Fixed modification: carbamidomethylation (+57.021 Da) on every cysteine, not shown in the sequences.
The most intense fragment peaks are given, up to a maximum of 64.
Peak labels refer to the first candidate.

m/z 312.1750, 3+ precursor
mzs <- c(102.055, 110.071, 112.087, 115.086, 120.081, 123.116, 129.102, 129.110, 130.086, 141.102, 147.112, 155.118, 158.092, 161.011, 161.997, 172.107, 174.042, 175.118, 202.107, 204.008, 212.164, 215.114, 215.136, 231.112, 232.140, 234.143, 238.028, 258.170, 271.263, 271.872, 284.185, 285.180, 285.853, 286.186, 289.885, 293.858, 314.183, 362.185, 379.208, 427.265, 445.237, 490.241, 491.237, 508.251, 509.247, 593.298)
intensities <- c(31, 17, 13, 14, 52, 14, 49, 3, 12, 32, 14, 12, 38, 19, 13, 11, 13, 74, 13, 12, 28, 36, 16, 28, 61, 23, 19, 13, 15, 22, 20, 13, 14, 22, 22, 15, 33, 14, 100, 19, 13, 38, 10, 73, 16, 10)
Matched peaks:
- 175.118: y1
- 232.140: y2
- 379.208: y3
- 508.251: y4
- 314.183: b2
- 427.265: b3
- 158.092: y1-NH3
- 215.114: y2-NH3
- 362.185: y3-NH3
- 490.241: y4-H2O
- 286.186: a2
- 102.055: imm(E)
- 112.087: imm(R-NH3)
- 120.081: imm(F)
Proposed peptide: K(+114.04)ALEFGR 99%
Molecular formula: C41H67N13O12
Monoisotopic mass: 933.5032 Da
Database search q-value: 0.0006
Precursor neutral mass: 933.503 Da

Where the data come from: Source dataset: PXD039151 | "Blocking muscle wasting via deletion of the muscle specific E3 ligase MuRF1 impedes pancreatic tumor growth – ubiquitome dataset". Species sampled: Mus musculus. The sample was digested using trypsin. Acquisition: HCD on Orbitrap Fusion Lumos.